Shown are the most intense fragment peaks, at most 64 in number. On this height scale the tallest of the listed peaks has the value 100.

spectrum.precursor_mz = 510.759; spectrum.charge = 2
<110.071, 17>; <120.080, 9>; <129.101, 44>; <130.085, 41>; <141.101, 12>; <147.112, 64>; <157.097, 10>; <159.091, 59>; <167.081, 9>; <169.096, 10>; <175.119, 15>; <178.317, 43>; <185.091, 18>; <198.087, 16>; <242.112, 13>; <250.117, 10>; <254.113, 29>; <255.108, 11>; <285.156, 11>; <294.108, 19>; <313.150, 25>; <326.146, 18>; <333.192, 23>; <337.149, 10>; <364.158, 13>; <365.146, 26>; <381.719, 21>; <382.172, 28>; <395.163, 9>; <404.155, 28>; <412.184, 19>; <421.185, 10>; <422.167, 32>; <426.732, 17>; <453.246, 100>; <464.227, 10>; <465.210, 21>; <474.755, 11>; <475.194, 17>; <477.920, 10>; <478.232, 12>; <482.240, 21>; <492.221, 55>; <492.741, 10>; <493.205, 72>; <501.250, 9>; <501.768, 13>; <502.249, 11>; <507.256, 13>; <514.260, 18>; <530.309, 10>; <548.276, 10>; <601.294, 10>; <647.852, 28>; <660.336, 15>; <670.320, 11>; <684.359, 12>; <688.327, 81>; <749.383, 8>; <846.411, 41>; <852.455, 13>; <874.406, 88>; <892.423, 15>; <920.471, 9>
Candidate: DRLESSWK
Posterior probability: 98%
Modifications: none | Monoisotopic mass: 1019.5036 Da | Share of listed intensity explained: 43% | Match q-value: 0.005 | Source protein: FGENESH: predicted gene_16.44 protein (FGENESH: predicted gene_16.44, A0A0K3CR26) | Precursor neutral mass: 1019.503 Da | Order not shown by the fragments: L3-E4
Peak assignments: {"y7^2": 453.25, "b7": 874.41, "b6": 688.33, "y1": 147.11, "imm(W)": 159.09, "y1-H2O": 129.10, "y1-NH3": 130.09, "a7": 846.41, "y2": 333.19, "b4": 514.26, "a6": 660.34, "y4": 507.26, "b2-NH3": 255.11, "b6-H2O": 670.32, "p-NH3^2": 502.25, "b5": 601.29, "y6": 749.38}

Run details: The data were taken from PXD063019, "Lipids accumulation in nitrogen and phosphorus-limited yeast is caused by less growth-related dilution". Species listed for the study: Yarrowia lipolytica and Rhodotorula toruloides. Sample details: strain: IFO0880; material: cells; method: label-free data-dependent acquisition, Orbitrap Fusion Lumos. The proteins were cleaved with trypsin. Fragmentation technique: HCD.